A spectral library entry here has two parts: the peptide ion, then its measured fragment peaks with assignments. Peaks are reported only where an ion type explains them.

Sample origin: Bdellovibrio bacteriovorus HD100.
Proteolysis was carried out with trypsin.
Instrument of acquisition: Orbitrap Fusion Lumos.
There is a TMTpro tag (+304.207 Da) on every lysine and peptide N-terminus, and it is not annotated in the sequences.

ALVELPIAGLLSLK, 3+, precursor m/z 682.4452
183.149	109	int. LP-28
211.144	71	int. LP
282.181	121	int. PIA
305.213	27	whole tag
339.202	177	int. PIAG
376.251	47	b1
451.319	507	y1
452.286	27	int. PIAGL
489.336	82	b2
564.403	217	y2
588.403	132	b3
633.426	26	y3-18
651.435	478	y3
717.446	583	b4
746.506	16	y4-18
764.519	219	y4
802.537	34	a5
812.518	58	b5-18
830.529	999	b5
877.602	20	y5
927.584	20	b6
934.622	88	y6
1005.660	36	y7
1040.665	59	b7
1111.699	25	b8
1168.723	79	b9
1215.796	12	y9
1281.812	13	b10
P(correct): 99%

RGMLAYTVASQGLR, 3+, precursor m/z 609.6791
136.075	999	immonium Y
305.214	490	whole tag
328.196	129	y3-17
381.733	117	b4(2+)
498.785	297	b6(2+)
549.310	439	b7(2+)
560.314	320	y5
598.842	309	b8(2+)
631.353	507	y6
730.418	339	y7
831.469	480	y8
994.527	377	y9
1065.564	220	y10
1366.714	193	y13
P(correct): 99%

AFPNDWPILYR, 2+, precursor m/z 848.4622
305.214	132	whole tag
321.154	78	y2-17
324.226	91	int. PIL
327.129	115	int. PND
338.182	70	y2
348.257	194	a1
376.251	999	b1
397.224	71	int. WPI
434.239	63	y3-17
451.266	109	y3
487.288	78	int. PILY
495.324	178	a2
510.306	54	int. WPIL
513.207	91	int. PNDW
523.320	764	b2
644.374	87	y5-17
661.403	443	y5
734.418	63	b4
830.454	177	y6-17
839.949	81	parent-17(2+)
962.507	97	y7
1007.521	61	a6
1035.523	247	b6
1059.526	70	y8-17
1156.575	63	y9-17
1173.604	845	y9
1245.649	46	b8
1320.673	351	y10
P(correct): 99%

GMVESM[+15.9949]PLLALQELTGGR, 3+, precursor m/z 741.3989
183.148	306	int. PL-28
211.144	186	int. PL
289.161	120	y3
390.208	127	y4
493.275	482	b2
503.292	232	y5
592.344	533	b3
632.336	260	y6
634.369	126	y12(2+)
721.386	742	b4
760.390	440	y7
790.406	469	b5-18
808.416	566	b5
873.473	589	y8
937.440	171	b6-18
944.514	999	y9
955.452	914	b6
1057.597	747	y10
1267.733	601	y12
P(correct): 99%

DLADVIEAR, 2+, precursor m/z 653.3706
229.128	106	y2-17
246.155	919	y2
305.213	301	whole tag
420.239	317	b1
488.279	250	y4
533.324	112	b2
587.349	999	y5
604.361	142	b3
702.380	128	y6
719.388	779	b4
773.413	111	y7
818.456	512	b5
886.495	863	y8
931.535	253	b6
1060.583	153	b7
P(correct): 99%